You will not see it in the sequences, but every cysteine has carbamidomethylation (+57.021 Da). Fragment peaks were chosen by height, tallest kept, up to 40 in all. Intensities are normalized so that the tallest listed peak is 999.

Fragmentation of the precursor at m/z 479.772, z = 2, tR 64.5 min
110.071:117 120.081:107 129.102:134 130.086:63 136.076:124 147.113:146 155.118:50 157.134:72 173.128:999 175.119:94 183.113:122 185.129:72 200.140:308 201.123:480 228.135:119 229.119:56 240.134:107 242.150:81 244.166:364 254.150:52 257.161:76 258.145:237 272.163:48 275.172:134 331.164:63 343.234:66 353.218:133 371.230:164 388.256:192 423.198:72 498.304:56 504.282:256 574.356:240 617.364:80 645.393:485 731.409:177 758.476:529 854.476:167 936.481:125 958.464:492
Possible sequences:
1) NLNLPYPK (99%)
Molecular formula: C45H71N11O12; Calculated mass: 957.5284 Da; Bond coverage: 5 of 7; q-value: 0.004; Protein: Persulfide dioxygenase ETHE1, mitochondrial (g.29162, A0A1B6FJV1); Location: 268-275; Observed mass: 957.529 Da; Termini: one end was not made by the enzyme
Explained peaks:
- y1-H2O, 129.102
- y1-NH3, 130.086
- imm. Y, 136.076
- y1, 147.113
- a2, 200.140
- b2, 228.135
- y2, 244.166
- y4, 504.282
- y5, 617.364
- y6, 731.409

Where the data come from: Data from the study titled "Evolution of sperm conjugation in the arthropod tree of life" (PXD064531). Recorded for this sample: organism: Cuerna striata; material: spermatostyles (pooled from several males); extract: SDS-PAGE gel slice, in-gel tryptic digest; fraction: gel slice 3. Protease: trypsin. Spectrometer: Orbitrap Fusion Lumos.